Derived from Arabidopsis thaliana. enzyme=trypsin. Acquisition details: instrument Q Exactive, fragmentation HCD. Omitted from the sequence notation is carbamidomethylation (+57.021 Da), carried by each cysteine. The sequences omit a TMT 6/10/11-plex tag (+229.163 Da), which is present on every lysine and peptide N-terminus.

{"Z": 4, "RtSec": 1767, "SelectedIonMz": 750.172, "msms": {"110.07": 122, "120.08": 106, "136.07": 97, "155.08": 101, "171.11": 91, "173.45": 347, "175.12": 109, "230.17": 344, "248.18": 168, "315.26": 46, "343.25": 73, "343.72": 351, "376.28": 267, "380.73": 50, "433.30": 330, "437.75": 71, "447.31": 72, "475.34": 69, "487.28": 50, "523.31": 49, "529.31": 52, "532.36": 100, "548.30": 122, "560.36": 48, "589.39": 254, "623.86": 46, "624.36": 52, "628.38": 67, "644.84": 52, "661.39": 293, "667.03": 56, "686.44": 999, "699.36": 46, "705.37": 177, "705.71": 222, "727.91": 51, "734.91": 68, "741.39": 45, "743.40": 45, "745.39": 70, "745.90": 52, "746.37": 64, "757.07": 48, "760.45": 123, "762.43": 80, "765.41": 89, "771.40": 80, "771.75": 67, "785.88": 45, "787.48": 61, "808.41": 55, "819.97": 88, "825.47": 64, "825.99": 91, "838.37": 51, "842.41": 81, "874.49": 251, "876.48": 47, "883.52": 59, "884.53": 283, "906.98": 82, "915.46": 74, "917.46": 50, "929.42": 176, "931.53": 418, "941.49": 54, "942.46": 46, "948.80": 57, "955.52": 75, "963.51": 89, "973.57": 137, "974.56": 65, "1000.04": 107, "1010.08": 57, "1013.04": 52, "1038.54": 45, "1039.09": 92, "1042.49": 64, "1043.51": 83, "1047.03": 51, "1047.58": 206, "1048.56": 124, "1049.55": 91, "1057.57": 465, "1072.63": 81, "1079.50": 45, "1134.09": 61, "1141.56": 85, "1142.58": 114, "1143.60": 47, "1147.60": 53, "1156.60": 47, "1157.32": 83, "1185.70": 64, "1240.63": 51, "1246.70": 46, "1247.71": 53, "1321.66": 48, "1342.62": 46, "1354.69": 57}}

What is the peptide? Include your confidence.
1. FGNLVNVVIPRPNPDHDPTPGVGK | 99%

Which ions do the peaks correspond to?
y5 (686.44) | b17++ (1057.57) | b15++ (931.53) | y5++ (343.72) | whole tag (230.17) | y2 (433.30) | b4 (661.39) | y7 (884.53) | y1 (376.28) | y4 (589.39) | b6 (874.49) | b17+++ (705.37) | b7 (973.57) | b17-H2O++ (1048.56) | b5 (760.45) | H immonium (110.07) | b3 (548.30) | b16++ (1000.04) | F immonium (120.08) | internal-PG (155.08) | y3 (532.36) | y16++ (963.51) | y15++ (906.98) | b8 (1072.63) | y13-H2O++ (771.40) | b9 (1185.70) | b13++ (825.47) | y6 (787.48) | b16+++ (667.03) | b19-H2O++ (1147.60) | prec-NH3++++ (745.90) | y17++ (1013.04) | b19++ (1156.60)

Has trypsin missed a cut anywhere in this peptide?
Zero missed sites.

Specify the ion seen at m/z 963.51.
At m/z 963.51 the ion is y16++, which denotes the last 16 residues (IPRPNPDHDPTPGVGK), charge 2+.

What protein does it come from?
Splicing factor U2af large subunit B (U2AF65B, Q8L716), residues 521 to 544 (shared; other genes: 4).

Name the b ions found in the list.
b3, b4, b5, b6, b7, b8, b9, b13, b15, b16, b17 and b19.